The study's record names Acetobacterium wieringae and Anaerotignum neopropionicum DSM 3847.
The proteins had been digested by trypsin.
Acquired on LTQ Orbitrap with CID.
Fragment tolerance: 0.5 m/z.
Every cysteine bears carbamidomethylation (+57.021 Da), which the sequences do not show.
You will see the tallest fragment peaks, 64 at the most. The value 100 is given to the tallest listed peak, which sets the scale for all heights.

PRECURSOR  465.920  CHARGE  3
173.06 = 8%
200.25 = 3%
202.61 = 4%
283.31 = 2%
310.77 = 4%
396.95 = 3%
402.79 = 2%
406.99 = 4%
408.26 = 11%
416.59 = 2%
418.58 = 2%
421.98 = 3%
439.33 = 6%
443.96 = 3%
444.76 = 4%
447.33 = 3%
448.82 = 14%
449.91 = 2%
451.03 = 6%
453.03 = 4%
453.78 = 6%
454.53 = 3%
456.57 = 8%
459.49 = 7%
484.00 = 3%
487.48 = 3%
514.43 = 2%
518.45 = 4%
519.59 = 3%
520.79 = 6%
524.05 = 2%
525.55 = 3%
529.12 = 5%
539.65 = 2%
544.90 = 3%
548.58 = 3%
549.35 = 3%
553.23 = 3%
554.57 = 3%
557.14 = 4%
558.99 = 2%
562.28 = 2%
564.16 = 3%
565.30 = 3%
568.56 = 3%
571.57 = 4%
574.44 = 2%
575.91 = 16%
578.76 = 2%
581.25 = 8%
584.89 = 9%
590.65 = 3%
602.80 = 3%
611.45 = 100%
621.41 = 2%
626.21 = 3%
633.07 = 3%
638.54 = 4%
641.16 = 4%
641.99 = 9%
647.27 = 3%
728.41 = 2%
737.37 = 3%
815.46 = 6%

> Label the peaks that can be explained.
408.26 -> y7^2, 575.91 -> b10^2 or y10-H2O^2, 581.25 -> b5, 584.89 -> y10^2, 611.45 -> b11^2, 641.99 -> y11^2, 815.46 -> y7

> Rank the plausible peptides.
{"INKPQPPEM(ox)VAR": 0.99}

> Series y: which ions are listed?
y7, y10 and y11.

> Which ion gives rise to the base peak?
At m/z 611.45: b11^2, corresponding to the first 11 residues (INKPQPPEMVA), charge 2+.

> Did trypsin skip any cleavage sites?
None were missed.

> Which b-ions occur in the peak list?
b5 and b11.